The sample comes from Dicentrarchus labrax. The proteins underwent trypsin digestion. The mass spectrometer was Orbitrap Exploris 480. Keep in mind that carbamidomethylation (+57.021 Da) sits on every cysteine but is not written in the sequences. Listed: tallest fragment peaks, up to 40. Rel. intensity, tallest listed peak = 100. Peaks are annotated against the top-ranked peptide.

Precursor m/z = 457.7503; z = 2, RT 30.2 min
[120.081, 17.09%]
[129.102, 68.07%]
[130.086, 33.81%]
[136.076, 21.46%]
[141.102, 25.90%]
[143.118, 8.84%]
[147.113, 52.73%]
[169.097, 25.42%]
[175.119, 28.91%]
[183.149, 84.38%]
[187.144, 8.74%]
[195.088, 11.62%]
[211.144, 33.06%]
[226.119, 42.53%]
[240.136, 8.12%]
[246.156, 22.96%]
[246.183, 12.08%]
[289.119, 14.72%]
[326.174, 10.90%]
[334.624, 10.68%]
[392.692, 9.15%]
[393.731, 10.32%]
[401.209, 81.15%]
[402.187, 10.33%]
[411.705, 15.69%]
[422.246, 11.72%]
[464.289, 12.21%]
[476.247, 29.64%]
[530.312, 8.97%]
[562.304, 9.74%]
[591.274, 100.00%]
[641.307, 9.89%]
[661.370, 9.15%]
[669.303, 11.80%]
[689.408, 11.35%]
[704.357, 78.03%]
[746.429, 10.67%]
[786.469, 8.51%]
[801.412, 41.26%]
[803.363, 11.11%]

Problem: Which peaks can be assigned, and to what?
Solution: 175.119: y1, 246.156: y2, 476.247: y4, 591.274: y5, 704.357: y6, 801.412: y7, 401.209: y7++, 211.144: b2, 392.692: y7-NH3++, 183.149: a2, 326.174: internal-PIN[Deamidated]

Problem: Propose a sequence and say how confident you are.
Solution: LPIN[Deamidated]TEAR (confidence 99%)

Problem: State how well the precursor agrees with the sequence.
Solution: Calc. m/z 457.7507, error -0.9 ppm.

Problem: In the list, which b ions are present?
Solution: b2.

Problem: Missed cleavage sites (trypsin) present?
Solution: Missed cleavages: none.

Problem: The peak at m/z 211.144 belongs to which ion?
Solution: The annotation at m/z 211.144 is b2, which stands for the first 2 residues (LP), charge 1+.